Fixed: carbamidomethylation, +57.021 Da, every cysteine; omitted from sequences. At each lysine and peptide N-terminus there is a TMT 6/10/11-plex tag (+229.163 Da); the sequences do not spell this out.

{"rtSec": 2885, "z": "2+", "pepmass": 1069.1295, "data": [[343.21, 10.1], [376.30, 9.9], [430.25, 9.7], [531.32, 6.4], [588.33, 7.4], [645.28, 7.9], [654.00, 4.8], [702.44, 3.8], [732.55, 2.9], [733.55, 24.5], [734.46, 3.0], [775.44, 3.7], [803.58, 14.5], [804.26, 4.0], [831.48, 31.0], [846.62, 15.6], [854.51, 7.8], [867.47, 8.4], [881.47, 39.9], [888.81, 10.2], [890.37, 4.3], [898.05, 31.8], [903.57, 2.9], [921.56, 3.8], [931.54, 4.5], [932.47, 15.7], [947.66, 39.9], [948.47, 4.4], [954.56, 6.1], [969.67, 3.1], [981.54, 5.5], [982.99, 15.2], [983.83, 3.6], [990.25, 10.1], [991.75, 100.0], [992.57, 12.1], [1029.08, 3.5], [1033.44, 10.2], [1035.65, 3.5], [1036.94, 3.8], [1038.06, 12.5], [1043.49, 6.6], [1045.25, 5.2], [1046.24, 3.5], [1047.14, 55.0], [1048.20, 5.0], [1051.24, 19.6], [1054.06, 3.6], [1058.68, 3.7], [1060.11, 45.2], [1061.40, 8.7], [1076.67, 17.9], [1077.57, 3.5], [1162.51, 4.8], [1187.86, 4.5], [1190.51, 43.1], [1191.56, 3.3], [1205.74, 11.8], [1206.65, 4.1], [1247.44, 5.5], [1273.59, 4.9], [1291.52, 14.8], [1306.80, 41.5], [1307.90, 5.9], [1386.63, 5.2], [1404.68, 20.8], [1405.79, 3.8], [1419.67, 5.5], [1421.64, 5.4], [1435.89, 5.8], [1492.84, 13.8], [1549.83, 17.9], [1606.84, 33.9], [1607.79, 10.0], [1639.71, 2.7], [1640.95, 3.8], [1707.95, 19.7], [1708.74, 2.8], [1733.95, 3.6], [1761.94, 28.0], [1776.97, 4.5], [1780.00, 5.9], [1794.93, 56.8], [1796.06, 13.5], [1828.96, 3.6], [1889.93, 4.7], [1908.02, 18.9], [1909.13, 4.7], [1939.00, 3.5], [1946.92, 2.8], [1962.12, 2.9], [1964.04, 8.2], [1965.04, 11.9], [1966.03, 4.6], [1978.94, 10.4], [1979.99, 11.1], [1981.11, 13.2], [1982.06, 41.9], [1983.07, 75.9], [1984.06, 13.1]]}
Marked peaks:
- y_1, 376.30
- y_2, 733.55
- y_3, 846.62
- y_4, 947.66
- y_5, 1076.67
- y_6, 1205.74
- y_7, 1306.80
- y_7(2+), 654.00
- y_8, 1435.89
- y_9, 1492.84
- y_10, 1549.83
- y_10(2+), 775.44
- y_11, 1606.84
- y_12, 1707.95
- y_12(2+), 854.51
- y_13, 1794.93
- y_13(2+), 898.05
- b_1, 343.21
- b_2, 430.25
- b_3, 531.32
- b_4, 588.33
- b_5, 645.28
- b_6, 702.44
- b_7, 831.48
- b_8, 932.47
- b_9, 1061.40
- b_10, 1190.51
- b_11, 1291.52
- b_12, 1404.68
- b_13, 1761.94
- b_13(2+), 881.47
- y_5-H2O, 1058.68
- y_13-H2O, 1776.97
- b_9-H2O, 1043.49
- b_11-H2O, 1273.59
- b_12-H2O, 1386.63
- a_10, 1162.51
- a_13, 1733.95
- prec-H2O(2+), 1060.11
- y_2 isotope, 734.46
- y_4 isotope, 948.47
- y_5 isotope, 1077.57
- b_10 isotope, 1191.56
- y_6 isotope, 1206.65
- y_7 isotope, 1307.90
- b_12 isotope, 1405.79
- y_11 isotope, 1607.79
- y_13 isotope, 1796.06
Potential peptides:
1. ISTGGGETEETLKK (confident)
Molecular formula: C84[13C]12H164N19[15N]3O31
Theoretical neutral mass: 2136.2246 Da
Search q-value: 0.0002
Protein's organism: Homo sapiens
Measured neutral mass: 2136.244 Da

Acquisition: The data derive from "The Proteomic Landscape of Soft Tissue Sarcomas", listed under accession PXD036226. The sample originates from Homo sapiens. Recorded for this sample: material: formalin-fixed paraffin-embedded tumour tissue; clinical group: soft tissue sarcoma; mixed: 10 sarcoma patient samples plus pooled reference; fraction: high-pH fraction 05. The enzyme used for digestion was trypsin. These are CID spectra acquired on Orbitrap Fusion Lumos. MS2 resolution: low (0.5 m/z tolerance).